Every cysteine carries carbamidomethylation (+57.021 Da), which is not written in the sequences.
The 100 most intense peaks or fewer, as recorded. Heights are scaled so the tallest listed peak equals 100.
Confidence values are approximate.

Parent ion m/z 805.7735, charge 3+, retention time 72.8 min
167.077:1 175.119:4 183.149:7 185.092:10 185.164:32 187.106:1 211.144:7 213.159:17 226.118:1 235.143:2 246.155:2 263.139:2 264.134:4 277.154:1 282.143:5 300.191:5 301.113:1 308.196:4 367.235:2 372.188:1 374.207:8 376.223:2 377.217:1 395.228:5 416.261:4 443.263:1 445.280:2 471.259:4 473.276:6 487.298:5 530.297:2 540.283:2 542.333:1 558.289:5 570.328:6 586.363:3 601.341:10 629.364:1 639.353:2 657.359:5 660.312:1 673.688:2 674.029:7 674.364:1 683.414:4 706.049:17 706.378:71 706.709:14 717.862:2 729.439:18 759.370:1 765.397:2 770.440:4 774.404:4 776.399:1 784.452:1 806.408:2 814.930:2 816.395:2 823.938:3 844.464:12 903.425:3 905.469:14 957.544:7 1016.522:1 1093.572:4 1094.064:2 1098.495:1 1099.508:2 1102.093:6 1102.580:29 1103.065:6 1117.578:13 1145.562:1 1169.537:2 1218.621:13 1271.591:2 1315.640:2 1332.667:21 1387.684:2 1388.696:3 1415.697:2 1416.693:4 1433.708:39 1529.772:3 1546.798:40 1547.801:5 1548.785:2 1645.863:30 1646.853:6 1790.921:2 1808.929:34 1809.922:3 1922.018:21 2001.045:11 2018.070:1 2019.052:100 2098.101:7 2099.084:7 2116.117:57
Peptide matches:
- LVSPPLYVLTNTCLDKNAGIAR	high
Modifications: only the fixed ones
Formula: C107H179N29O32S
Intensity explained: 74%
Bonds covered: 19 of 21
Protein: Eukaryotic translation initiation factor 2 subunit alpha (SMACR_00938, A0A8S8ZPQ3)
Precursor neutral mass: 2414.299 Da
Peak labels: y1 (175.119); int(PL-CO) (183.149); int(SP) (185.092); a2 (185.164); int(VS) (187.106); int(PL) (211.144); b2 (213.159); int(YV-CO) (235.143); y2 (246.155); int(YV) (263.139); int(SPP-H2O) (264.134); int(LY) (277.154); int(SPP) (282.143); b3 (300.191); int(PPL) (308.196); int(PLY) (374.207); int(LYV) (376.223); int(SPPL) (395.228); y4 (416.261); int(PPLY) (471.259); int(PLYV) (473.276); y5 (487.298); int(PPLYV) (570.328); int(PLYVL) (586.363); y6 (601.341); int(PPLYVL) (683.414); y19+++ (706.049); y7 (729.439); y14-NH3++ (765.397); b7 (770.440); y15-NH3++ (814.930); y8 (844.464); y9 (957.544); y20-NH3++ (1093.572); y20-NH3++ M+1 (1094.064); y10 (1117.578); y11 (1218.621); y12-NH3 (1315.640); y12 (1332.667); y13-H2O (1415.697); y13-NH3 (1416.693); y13 (1433.708); y14-NH3 (1529.772); y14 (1546.798); y14 M+1 (1547.801); y15 (1645.863); y15 M+1 (1646.853); y16-H2O (1790.921); y16 (1808.929); y16 M+1 (1809.922); y17 (1922.018); y18-H2O (2001.045); y18 (2019.052); y19-H2O (2098.101); y19 (2116.117)

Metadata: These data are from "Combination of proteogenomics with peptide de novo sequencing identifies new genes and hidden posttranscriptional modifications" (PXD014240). The analysed material came from Sordaria macrospora. The sample: strain: R19027 (wild type); genotype: wild type; genome: PRJNA391581; material: mycelium; time: 7 days; medium: BMM liquid medium; method: trypsin digestion, pH 8. The sample was digested using trypsin.